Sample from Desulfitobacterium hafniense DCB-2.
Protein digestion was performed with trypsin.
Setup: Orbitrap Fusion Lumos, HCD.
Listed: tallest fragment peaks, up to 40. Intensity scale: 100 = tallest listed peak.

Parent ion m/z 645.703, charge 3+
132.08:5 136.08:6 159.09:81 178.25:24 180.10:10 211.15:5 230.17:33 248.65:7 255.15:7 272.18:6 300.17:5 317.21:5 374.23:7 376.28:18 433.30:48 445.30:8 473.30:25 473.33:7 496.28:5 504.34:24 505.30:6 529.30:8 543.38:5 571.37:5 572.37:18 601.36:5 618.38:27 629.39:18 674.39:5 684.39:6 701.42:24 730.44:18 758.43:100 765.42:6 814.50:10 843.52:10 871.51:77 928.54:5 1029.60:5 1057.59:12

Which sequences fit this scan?
[+229.1629]-SGVVGELWLM[+15.9949]NAGK[+229.1629] (confidence 99%)

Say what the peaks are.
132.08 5 n/a
136.08 6 n/a
159.09 81 imm. W
178.25 24 n/a
180.10 10 n/a
211.15 5 n/a
230.17 33 intact tag
248.65 7 n/a
255.15 7 n/a
272.18 6 int(LW-CO)
300.17 5 int(LW)
317.21 5 b1
374.23 7 b2
376.28 18 y1
433.30 48 y2
445.30 8 a3
473.30 25 b3
473.33 7 n/a
496.28 5 n/a
504.34 24 y3
505.30 6 n/a
529.30 8 n/a
543.38 5 n/a
571.37 5 n/a
572.37 18 b4
601.36 5 y4-NH3
618.38 27 y4
629.39 18 b5
674.39 5 n/a
684.39 6 n/a
701.42 24 y5-CH4SO
730.44 18 a6
758.43 100 b6
765.42 6 y5
814.50 10 y6-CH4SO
843.52 10 a7
871.51 77 b7
928.54 5 n/a
1029.60 5 a8
1057.59 12 b8

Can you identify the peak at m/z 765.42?
The m/z 765.42 peak is y5, meaning the last 5 residues (MNAGK), charge 1+.

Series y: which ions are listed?
y1, y2, y3, y4 and y5.

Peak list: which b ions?
b1, b2, b3, b4, b5, b6, b7 and b8.

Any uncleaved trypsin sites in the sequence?
It has none.